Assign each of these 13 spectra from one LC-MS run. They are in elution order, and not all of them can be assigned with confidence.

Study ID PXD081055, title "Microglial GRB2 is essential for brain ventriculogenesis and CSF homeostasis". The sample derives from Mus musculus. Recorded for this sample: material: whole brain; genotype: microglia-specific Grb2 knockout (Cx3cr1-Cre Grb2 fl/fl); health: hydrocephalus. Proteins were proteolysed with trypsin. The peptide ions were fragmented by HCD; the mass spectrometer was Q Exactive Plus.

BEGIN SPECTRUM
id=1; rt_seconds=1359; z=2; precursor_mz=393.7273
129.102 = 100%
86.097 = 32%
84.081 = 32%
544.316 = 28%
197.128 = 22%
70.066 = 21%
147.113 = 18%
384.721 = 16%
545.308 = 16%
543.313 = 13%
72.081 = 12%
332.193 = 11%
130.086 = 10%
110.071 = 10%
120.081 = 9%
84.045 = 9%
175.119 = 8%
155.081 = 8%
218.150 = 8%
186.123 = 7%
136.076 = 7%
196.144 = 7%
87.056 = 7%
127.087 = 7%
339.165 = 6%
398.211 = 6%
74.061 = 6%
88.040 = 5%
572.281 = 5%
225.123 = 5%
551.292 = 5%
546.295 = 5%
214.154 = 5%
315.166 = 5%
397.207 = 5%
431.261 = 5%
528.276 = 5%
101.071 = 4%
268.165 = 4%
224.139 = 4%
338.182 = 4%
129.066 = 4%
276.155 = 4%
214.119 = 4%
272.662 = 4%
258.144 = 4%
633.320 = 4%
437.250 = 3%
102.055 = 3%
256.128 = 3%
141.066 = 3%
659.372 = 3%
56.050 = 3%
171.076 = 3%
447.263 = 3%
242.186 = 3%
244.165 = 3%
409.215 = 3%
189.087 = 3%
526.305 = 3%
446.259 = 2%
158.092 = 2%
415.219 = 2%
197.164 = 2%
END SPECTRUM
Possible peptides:
1. QLNVNAK: 99%
Molecular formula: C33H59N11O11; Theoretical neutral mass: 785.4396 Da; Mass error: +0.6 ppm; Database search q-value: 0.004; Protein's organism: Mus musculus
Fragment ions:
imm. V	72.081
imm. Q-NH3	84.045
imm. K-NH3	84.081
imm. L/I	86.097
imm. N	87.056
a1	101.071
y1-H2O	129.102
y1-NH3	130.086
y1	147.113
a2	214.154
y2	218.150
b2-H2O	224.139
b2-NH3	225.123
y3-NH3	315.166
y3	332.193
b3-H2O	338.182
b3-NH3	339.165
p-H2O++	384.721
y4	431.261
b4-H2O	437.250
y5-NH3	528.276
y5	545.308
b5-H2O	551.292

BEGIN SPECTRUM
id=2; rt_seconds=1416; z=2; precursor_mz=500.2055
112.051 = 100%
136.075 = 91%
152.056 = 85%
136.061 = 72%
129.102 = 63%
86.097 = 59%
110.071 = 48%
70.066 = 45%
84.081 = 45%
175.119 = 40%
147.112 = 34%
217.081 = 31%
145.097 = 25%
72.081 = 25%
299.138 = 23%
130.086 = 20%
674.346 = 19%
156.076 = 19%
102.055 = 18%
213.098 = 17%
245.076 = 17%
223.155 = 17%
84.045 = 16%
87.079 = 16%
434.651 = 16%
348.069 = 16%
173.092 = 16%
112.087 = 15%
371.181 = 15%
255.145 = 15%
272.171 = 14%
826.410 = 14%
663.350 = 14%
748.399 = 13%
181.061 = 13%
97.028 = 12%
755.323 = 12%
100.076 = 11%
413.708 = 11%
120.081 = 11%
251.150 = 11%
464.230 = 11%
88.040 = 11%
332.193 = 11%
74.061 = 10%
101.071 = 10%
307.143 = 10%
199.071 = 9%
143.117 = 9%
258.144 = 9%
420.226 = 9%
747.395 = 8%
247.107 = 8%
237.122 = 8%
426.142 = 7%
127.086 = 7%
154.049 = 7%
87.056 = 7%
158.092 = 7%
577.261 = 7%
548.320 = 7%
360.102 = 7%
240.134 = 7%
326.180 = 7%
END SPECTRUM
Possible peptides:
1. DEDAENLGH: 60%
Fragment ions:
imm. E-H2O	84.045
imm. L/I	86.097
imm. N	87.056
a1	88.040
imm. E	102.055
imm. H	110.071
y1	156.076
y2	213.098
a2	217.081
b2	245.076
y3	326.180
b3	360.102
y7	755.323

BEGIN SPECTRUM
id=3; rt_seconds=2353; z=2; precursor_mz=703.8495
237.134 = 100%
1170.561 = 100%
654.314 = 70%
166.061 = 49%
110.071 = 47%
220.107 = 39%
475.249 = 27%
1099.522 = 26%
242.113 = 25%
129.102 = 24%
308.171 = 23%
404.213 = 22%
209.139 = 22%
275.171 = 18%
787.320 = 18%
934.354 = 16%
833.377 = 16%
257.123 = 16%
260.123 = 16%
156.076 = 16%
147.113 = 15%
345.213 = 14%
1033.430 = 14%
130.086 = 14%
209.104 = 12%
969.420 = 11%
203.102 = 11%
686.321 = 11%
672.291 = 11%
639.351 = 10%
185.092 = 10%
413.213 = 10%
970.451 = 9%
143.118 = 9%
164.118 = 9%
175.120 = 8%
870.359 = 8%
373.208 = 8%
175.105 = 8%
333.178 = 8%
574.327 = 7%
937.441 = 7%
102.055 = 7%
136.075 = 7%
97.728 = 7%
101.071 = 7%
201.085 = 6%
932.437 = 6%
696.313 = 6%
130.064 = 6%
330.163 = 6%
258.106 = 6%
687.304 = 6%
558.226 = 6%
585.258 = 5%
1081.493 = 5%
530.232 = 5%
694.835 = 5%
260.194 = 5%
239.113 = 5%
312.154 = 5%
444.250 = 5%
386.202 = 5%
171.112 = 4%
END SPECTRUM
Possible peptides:
1. VHAEN[Ammonia-loss]GELVAEGAK: 70%
Fragment ions:
imm. E	102.055
imm. H	110.071
y1-H2O	129.102
y1-NH3	130.086
internal-VA-CO	143.118
y1	147.113
internal-VA	171.112
internal-AE	201.085
internal-HA	209.104
a2	209.139
b2	237.134
internal-AEG	258.106
y3	275.171
b3	308.171
y4-H2O	386.202
y4	404.213
y5	475.249
y13++	654.314
b8	833.377
b9	932.437
y11	1099.522
y12	1170.561

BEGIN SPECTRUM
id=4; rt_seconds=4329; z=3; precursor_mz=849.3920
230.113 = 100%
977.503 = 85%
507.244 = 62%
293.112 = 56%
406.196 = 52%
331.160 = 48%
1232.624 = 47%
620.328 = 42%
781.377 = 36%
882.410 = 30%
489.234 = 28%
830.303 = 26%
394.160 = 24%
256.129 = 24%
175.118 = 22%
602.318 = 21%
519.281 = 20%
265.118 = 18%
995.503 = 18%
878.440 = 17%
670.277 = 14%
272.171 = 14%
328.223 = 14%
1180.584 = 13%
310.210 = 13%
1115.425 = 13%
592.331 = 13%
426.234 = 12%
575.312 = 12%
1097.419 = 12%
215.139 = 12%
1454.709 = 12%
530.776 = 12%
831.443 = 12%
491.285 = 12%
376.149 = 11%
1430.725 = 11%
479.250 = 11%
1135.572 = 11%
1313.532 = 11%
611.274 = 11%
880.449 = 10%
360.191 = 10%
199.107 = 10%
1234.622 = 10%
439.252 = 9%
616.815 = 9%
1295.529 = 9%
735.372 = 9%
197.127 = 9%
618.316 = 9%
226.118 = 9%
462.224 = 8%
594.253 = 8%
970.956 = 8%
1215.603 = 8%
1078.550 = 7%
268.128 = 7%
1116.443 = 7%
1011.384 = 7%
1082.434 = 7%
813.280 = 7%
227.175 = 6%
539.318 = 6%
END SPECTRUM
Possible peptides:
1. C[Carbamidomethyl]PQHFC[Carbamidomethyl]PTSPTPGTPVYTQVDR at M+1: 99%
Molecular formula: C110H165N31O35S2; Theoretical neutral mass: 2544.1526 Da; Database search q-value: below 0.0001; Protein's organism: Mus musculus
Fragment ions:
y1	175.118
internal-TPG	256.129
internal-PVY	360.191
y9-H2O++	530.776
y11++	616.815
y5	618.316
b5	670.277
y6	781.377
b6-NH3	813.280
b6	830.303
y7	880.449
y8	977.503
b8-NH3	1011.384
y9	1078.550
b9-H2O	1097.419
y10	1135.572
y11-NH3	1215.603
y11	1232.624
b11-H2O	1295.529
b11	1313.532
y13	1430.725

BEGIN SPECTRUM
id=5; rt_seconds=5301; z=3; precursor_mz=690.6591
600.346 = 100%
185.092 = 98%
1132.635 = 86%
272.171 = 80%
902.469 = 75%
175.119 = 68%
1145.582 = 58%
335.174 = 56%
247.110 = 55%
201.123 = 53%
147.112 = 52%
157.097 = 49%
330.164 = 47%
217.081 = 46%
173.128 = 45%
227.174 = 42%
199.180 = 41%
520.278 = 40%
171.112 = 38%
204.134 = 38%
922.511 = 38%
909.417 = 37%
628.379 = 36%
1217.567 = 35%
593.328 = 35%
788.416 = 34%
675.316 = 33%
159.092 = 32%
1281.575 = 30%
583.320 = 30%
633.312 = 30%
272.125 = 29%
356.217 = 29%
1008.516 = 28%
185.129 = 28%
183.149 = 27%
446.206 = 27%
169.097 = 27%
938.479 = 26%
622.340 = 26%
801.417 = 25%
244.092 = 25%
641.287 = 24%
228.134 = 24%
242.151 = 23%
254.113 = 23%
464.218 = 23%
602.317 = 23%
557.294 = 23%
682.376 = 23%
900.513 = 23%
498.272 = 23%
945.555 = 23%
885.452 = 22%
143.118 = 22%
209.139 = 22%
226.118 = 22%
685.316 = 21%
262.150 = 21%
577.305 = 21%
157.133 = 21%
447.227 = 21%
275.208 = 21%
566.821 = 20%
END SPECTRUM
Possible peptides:
1. QTESSFMAGDINSTPTLNR at M+1: 60%
Fragment ions:
y1	175.119
y5-NH3	583.320
y5	600.346
y7	788.416
y8-NH3	885.452
y8	902.469

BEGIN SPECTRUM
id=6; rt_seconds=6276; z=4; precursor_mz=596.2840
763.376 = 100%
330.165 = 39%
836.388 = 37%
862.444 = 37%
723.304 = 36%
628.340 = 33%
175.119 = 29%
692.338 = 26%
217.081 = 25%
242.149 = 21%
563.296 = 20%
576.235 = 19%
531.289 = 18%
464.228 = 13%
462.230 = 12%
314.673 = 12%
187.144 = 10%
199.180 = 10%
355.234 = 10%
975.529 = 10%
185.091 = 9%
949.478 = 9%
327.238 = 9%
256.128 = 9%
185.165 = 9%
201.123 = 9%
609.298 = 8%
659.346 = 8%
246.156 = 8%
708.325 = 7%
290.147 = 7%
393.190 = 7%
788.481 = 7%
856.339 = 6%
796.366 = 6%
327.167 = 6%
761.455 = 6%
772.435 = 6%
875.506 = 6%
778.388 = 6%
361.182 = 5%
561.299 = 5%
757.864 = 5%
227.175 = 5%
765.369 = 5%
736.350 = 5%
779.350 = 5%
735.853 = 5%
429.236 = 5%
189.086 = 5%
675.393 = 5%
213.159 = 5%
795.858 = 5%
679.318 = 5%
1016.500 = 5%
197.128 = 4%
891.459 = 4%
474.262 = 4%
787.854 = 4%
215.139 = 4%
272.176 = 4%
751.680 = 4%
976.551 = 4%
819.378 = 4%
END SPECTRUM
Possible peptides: not identified

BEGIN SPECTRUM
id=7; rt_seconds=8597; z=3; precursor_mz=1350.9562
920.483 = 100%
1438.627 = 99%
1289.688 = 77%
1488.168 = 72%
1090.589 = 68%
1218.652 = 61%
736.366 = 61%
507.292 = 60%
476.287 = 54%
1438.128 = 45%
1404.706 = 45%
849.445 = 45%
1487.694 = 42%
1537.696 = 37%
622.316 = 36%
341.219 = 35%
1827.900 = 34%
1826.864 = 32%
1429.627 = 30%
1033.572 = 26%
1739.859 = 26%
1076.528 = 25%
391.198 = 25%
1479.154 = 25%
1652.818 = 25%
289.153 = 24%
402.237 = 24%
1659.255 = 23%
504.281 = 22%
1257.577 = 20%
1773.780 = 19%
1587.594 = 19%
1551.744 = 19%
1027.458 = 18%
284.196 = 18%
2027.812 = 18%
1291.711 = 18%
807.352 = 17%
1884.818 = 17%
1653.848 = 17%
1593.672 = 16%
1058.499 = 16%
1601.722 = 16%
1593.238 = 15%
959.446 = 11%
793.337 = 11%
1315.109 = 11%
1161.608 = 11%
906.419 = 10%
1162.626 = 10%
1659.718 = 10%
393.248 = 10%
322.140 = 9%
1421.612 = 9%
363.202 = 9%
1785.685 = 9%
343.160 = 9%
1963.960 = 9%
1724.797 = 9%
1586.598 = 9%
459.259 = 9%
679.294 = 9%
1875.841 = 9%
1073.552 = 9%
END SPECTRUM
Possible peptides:
1. GILGYTEDQVVSC[Carbamidomethyl]DFNSN[Deamidated]SHSSTFDAGAGIALNDNFVK: 40%
2. GILGYTEDQVVSC[Carbamidomethyl]DFN[Deamidated]SNSHSSTFDAGAGIALNDNFVK: 40%
The fragments leave the site open.
Fragment ions (best match):
b3	284.196
internal-GYT	322.140
b4	341.219
internal-DQV	343.160
y3	393.248
a5	476.287
b5	504.281
y4	507.292
y5	622.316
y6	736.366
y7	849.445
y8	920.483
b9-H2O	959.446
y9	1033.572
b10-H2O	1058.499
y10-NH3	1073.552
b10	1076.528
y10	1090.589
y11	1161.608
y12	1218.652
y24++	1257.577
y13	1289.688
y25++	1315.109
y14	1404.706
y27-H2O++	1429.627
y27++	1438.627
y28-H2O++	1479.154
y28++	1488.168
b14	1537.696
y30-NH3++	1593.238
b31++	1601.722
y16	1652.818
y31++	1659.255
y17	1739.859
y18	1826.864
y35-NH3++	1875.841
y19	1963.960

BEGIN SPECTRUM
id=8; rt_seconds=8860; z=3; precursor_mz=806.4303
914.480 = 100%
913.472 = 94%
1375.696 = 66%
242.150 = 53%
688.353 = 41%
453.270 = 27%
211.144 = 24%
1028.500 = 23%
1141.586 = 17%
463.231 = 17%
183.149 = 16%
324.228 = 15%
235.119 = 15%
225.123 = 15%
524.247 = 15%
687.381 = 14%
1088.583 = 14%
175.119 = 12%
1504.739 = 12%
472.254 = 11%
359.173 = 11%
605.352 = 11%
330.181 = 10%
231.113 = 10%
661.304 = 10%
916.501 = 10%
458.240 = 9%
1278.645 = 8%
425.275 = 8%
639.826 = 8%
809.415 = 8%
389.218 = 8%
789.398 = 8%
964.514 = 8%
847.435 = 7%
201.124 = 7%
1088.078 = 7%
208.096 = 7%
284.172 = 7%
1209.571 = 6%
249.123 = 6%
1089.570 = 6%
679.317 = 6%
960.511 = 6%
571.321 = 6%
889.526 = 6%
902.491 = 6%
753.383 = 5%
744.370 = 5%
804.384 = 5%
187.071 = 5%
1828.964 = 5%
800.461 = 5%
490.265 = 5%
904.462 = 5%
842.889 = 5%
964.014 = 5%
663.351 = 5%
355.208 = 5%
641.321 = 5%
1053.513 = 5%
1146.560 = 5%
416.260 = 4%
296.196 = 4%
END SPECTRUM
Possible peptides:
1. IQFTVPLLEPHLDPEAAEQIR at M+1: 90%
Molecular formula: C110H174N28O33; Theoretical neutral mass: 2415.2798 Da; Protein's organism: Mus musculus
Fragment ions:
y1	175.119
internal-PL-CO	183.149
internal-TV	201.124
internal-PL	211.144
b2-NH3	225.123
internal-FT-H2O	231.113
internal-PH	235.119
b2	242.150
internal-FT	249.123
internal-PLL	324.228
b3	389.218
y3	416.260
internal-PLLE	453.270
internal-PHLD	463.231
b4-H2O	472.254
b4	490.265
b5-H2O	571.321
y11++	639.826
y6	687.381
y12++	688.353
y14++	809.415
y8	913.472
y16++	914.480
y17++	964.014
y17++ M+1	964.514
y9	1028.500
y19++	1088.078
y19++ M+1	1088.583
y10	1141.586
y11	1278.645
y12	1375.696
y13	1504.739

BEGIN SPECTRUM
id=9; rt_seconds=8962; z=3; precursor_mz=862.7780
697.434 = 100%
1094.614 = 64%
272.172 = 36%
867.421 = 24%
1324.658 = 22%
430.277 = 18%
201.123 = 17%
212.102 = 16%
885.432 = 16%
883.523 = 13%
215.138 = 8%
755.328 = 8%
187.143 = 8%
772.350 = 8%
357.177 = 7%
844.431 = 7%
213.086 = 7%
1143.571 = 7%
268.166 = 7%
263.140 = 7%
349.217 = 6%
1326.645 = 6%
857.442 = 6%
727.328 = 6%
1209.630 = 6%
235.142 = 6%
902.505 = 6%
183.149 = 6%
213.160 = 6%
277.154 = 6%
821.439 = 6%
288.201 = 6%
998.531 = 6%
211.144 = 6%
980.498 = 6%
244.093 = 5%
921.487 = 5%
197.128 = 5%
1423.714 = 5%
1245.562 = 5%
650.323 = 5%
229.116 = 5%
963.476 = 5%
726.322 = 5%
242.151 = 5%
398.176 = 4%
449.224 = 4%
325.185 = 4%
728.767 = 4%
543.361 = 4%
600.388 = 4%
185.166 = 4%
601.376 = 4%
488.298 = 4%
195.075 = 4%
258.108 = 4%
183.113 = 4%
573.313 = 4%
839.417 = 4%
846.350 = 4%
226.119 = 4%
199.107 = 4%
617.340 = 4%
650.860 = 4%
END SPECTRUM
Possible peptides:
1. QEVEGTAGLLYVDDPNWPGIGVVR at M+2: 99%
Molecular formula: C116H178N30O37; Theoretical neutral mass: 2583.2969 Da; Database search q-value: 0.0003; Protein's organism: Mus musculus
Fragment ions:
internal-EV-CO	201.123
internal-PN	212.102
internal-DP	213.086
internal-EV	229.116
internal-YV-CO	235.142
internal-AGL	242.151
b2	258.108
internal-YV	263.140
internal-PGI	268.166
internal-LY	277.154
internal-PGIG	325.185
y7++	349.217
b3	357.177
y4	430.277
y5	543.361
y6	600.388
y7	697.434
b8-NH3	755.328
b8	772.350
a9	857.442
b9-H2O	867.421
y8	883.523
b9	885.432
b10-H2O	980.498
b10	998.531
y10	1094.614
b11-H2O	1143.571
y11	1209.630
y12	1324.658
y13	1423.714

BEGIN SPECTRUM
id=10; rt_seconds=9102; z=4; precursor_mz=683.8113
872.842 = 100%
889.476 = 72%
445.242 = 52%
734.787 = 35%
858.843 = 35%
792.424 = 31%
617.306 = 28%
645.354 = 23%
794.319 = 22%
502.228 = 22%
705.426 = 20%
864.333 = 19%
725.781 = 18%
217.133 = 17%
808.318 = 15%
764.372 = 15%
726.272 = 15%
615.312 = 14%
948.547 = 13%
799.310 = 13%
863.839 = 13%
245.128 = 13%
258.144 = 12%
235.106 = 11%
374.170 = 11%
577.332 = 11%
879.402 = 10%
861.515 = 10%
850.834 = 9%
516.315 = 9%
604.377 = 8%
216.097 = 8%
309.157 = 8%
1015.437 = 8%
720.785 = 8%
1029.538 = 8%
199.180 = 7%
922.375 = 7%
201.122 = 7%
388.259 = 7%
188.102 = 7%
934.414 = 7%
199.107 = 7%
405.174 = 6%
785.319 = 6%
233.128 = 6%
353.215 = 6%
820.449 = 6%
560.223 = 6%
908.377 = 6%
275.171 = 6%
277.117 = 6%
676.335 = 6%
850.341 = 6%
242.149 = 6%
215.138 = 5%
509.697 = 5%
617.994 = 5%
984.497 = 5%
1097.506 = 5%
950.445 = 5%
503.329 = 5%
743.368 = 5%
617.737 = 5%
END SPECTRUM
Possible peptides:
1. NTLNPYYNESFSFEVPFEQIQK with a calcium ion in place of two protons (+37.947 Da) (unlocalised): 40%
Fragment ions:
a2	188.102
b2	216.097
y2-NH3	258.144
y2	275.171
internal-PFE	374.170
y3	388.259
internal-FEQ	405.174
y7++	445.242
internal-PFEQ	502.228
y4	516.315
internal-PFEQI	615.312
y5	645.354
internal-PFEQIQ	743.368
y6	792.424
y7	889.476
y16++	1015.437

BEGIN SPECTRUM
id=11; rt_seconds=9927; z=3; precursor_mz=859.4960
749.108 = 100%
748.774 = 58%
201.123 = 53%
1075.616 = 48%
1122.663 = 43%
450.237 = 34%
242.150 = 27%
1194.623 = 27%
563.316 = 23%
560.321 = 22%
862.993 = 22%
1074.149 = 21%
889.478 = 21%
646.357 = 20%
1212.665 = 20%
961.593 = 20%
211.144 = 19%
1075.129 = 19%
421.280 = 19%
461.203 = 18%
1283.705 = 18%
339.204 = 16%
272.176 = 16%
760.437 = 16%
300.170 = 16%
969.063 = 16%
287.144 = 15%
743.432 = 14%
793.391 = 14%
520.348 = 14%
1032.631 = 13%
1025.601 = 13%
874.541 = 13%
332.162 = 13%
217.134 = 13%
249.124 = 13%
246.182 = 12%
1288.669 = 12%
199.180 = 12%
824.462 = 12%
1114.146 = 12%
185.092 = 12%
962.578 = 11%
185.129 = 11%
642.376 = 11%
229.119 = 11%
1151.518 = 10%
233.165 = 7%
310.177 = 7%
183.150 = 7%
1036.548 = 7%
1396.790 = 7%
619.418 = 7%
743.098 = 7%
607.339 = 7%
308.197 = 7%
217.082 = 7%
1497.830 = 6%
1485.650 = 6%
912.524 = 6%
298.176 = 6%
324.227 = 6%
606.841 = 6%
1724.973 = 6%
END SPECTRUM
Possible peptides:
1. SLMPPLLVVQTLAHNSTATLSIIR at M+1: 99%
Molecular formula: C115H199N31O33S; Theoretical neutral mass: 2574.4567 Da; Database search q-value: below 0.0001; Protein's organism: Mus musculus
Fragment ions:
b2	201.123
internal-PPL	308.197
internal-PLL	324.227
b3	332.162
internal-PPLL	421.280
internal-PPLLV	520.348
y11++	606.841
y11++ M+1	607.339
internal-PPLLVV	619.418
y21+++	748.774
y21+++ M+1	749.108
y16++	862.993
y8	874.541
y17++	912.524
y18++	969.063
y19++	1025.601
y20++	1074.149
y10	1075.616
y21-NH3++	1114.146
y21++	1122.663
y11	1212.665
y12	1283.705
y13	1396.790
y14	1497.830
y16	1724.973

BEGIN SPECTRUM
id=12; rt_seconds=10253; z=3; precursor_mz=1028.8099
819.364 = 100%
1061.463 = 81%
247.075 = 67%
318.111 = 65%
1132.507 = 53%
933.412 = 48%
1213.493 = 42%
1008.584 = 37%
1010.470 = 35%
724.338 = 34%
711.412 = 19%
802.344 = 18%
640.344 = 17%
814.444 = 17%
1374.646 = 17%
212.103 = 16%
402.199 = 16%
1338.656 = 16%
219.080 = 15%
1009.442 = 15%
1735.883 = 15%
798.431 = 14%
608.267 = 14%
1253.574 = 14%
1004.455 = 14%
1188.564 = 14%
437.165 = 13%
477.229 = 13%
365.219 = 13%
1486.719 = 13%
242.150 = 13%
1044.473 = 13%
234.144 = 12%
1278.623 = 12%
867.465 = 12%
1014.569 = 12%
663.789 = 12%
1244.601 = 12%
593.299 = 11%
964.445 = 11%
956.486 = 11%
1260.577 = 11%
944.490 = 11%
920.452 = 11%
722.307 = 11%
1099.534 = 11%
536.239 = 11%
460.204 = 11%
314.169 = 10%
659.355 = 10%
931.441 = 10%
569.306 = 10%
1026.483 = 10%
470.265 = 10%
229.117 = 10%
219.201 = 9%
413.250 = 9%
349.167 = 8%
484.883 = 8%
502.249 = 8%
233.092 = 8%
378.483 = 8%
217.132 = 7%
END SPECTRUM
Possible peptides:
1. YSADVMSEMAQIAEALLQAGANPNMQDSK at M+1: 99%
Molecular formula: C128H207N35O47S3; Theoretical neutral mass: 3082.4046 Da; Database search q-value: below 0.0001; Protein's organism: Mus musculus
Fragment ions:
b2-H2O	233.092
y2	234.144
internal-IAE	314.169
y3	349.167
b4	437.165
y4-NH3	460.204
y4	477.229
b5	536.239
y5	608.267
y6	722.307
y7-NH3	802.344
y7	819.364
y8	933.412
y9	1004.455
y10	1061.463
y11	1132.507
b11	1213.493
y12	1260.577
y14	1486.719

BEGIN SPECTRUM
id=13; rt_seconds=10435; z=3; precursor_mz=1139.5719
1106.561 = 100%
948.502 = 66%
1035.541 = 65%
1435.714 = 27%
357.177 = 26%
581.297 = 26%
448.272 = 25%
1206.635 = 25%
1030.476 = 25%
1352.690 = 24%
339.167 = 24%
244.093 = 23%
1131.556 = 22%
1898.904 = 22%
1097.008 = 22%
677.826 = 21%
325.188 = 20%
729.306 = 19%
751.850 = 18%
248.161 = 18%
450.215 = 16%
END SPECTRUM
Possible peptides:
1. ENLLGATESDPNLFVALYDFVASGDNTLSITK at M+2: 90%
Molecular formula: C152H236N36O53; Theoretical neutral mass: 3413.6878 Da; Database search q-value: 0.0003; Protein's organism: Mus musculus
Fragment ions:
b2	244.093
y2	248.161
internal-PNL	325.188
b3-H2O	339.167
b3	357.177
y4	448.272
b6-NH3	581.297
y9	948.502
b10	1030.476
y10	1035.541
y11	1106.561
y13	1352.690
y27-H2O++	1435.714